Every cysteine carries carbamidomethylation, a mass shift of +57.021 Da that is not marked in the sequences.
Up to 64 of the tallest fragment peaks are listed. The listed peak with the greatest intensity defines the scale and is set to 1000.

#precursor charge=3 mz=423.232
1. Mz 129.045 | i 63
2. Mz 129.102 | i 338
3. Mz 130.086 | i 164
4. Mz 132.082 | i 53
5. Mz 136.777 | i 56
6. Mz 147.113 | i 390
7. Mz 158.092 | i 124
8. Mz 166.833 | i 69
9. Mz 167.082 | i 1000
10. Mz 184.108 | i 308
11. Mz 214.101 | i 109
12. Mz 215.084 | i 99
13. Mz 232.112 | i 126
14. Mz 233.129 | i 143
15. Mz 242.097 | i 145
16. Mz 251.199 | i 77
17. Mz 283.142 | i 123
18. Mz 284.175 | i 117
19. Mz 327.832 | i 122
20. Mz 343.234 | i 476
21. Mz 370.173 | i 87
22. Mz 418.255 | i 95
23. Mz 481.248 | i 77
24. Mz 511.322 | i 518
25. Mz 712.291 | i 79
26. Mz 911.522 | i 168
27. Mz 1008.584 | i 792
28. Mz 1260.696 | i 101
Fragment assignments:
129.102,y1-H2O
130.086,y1-NH3
147.113,y1
232.112,a2
242.097,b2-H2O
283.142,internal PGQ
343.234,y3
370.173,internal PGQS
511.322,y5
911.522,y9
1008.584,y10
Match: QMPGQSKPAPVK
Probability correct: 0.90
Other possibilities: nothing close
Modified residues: none | Molecular formula: C55H94N16O16S | Calculated mass: 1266.6754 Da | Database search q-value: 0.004 | Protein match: Bifunctional glutamate/proline--tRNA ligase (LOC113498448, A0A7E5W0U1) | Residues: 710-721 | Measured neutral mass: 1266.674 Da | Order not fixed by the main ion series: Q1-M2, G4-K7, P8-A9, P10-V11

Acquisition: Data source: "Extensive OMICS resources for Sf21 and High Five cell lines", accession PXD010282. The study covers Spodoptera frugiperda and Trichoplusia ni. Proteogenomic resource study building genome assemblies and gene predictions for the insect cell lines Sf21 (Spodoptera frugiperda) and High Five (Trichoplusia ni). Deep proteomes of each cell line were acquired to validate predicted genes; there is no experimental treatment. Experimental condition: strain: High Five; material: cells; extract: tryptic peptides, high pH reversed-phase prefractionated; method: MaxQuant Andromeda peak list, HCD FTMS. Cleaved with trypsin. Where isotope peaks gave a fragment's charge, it was converted to its singly charged m/z.